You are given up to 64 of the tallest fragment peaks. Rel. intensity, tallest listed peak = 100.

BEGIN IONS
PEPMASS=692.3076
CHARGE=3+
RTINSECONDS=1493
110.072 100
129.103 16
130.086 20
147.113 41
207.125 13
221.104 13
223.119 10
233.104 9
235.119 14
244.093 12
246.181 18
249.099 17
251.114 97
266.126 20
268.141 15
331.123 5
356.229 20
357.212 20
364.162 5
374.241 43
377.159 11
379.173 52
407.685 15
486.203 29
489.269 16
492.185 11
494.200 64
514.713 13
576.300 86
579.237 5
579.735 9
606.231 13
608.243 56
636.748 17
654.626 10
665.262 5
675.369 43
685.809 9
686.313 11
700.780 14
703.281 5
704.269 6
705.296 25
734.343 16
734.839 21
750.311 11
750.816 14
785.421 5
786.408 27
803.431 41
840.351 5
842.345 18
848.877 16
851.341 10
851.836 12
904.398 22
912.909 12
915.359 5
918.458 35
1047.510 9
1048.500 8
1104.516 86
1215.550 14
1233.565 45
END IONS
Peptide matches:
1. [Acetyl]-AHQDNPHEGEDQVSDQVK	almost certain
Error: +1.1 ppm
Intensity explained: 91%
Bonds covered: 17 of 17
Protein: Max-like protein X (MLX, Q9UH92)
Position in protein: 221-238
Organism: Homo sapiens
Residues the ladder does not order: none
Peak identities:
  110.07 imm. H
  129.10 y1-H2O
  130.09 y1-NH3
  147.11 y1
  207.13 internal PH-CO
  223.12 a2
  233.10 b2-H2O
  235.12 internal PH
  244.09 internal QD
  246.18 y2
  251.11 b2
  266.13 internal HQ
  331.12 internal SDQ
  356.23 y3-H2O
  357.21 y3-NH3
  364.16 internal PHE
  374.24 y3
  379.17 b3
  486.20 b8++
  489.27 y4
  494.20 b4
  514.71 b9++
  576.30 y5
  579.24 b10++
  608.24 b5
  636.75 b11++
  654.63 y17+++
  675.37 y6
  685.81 y12++
  686.31 precursor-H2O+++
  700.78 b12++
  705.30 b6
  734.34 y13++
  734.84 y13++ 13C
  750.31 b13++
  750.82 b13++ 13C
  785.42 y7-H2O
  786.41 y7-NH3
  803.43 y7
  842.35 b7
  848.88 y15++
  851.34 b15++
  851.84 b15++ 13C
  904.40 y16-NH3++
  912.91 y16++
  915.36 b16++
  918.46 y8
  1047.51 y9
  1104.52 y10
  1215.55 y11-H2O
  1233.57 y11

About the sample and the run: Sample source (organism): Homo sapiens. Proteolytic enzyme: trypsin. Frag. method: HCD.